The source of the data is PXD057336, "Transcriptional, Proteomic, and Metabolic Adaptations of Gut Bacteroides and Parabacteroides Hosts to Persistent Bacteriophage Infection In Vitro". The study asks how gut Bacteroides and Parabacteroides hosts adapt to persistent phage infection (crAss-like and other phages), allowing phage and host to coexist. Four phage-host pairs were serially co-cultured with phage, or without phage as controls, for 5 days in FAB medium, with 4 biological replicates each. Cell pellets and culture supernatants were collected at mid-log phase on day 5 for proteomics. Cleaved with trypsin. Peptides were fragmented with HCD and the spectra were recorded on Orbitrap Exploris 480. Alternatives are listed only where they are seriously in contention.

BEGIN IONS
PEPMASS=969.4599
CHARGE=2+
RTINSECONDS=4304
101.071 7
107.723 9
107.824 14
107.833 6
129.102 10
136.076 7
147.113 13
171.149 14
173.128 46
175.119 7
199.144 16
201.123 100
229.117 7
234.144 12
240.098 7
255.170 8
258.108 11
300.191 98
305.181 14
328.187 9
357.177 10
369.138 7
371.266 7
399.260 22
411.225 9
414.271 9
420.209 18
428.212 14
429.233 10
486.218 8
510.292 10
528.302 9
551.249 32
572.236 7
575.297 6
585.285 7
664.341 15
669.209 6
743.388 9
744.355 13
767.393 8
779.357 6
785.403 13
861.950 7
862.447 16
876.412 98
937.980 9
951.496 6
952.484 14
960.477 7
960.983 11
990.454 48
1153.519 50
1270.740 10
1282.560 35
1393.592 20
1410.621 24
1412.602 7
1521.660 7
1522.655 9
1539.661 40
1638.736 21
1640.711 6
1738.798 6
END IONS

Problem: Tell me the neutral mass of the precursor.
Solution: It is 1936.905 Da, since (m/z − 1.00728) × 2 gives that value.

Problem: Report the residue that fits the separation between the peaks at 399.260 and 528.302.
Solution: They sit 129.042 apart, and that matches glutamate (E) (residue mass 129.043).

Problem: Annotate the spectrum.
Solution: 147.113 y1, 234.144 y2, 305.181 y3, 420.209 y4, 551.249 y5, 779.357 y7, 876.412 y8, 990.454 y9, 1153.519 y10, 1282.560 y11, 1410.621 y12, 1539.661 y13, 1638.736 y14, 201.123 b2, 300.191 b3, 399.260 b4, 528.302 b5, 785.403 b7, 129.102 y1-H2O, 1393.592 y12-NH3, 1521.660 y13-H2O, 510.292 b5-H2O, 767.393 b7-H2O, 173.128 a2, 371.266 a4, 171.149 internal VV-CO, 199.144 internal VV, 229.117 internal VE, 240.098 internal EQ-H2O, 258.108 internal EQ, 328.187 internal VVE, 357.177 internal VEQ, 486.218 internal VEQE, 572.236 internal PDIMD, 101.071 immonium Q, 136.076 immonium Y, 1522.655 y13-H2O isotope

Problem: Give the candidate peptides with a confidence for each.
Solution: TVVVEQEYNPDIMDASK - high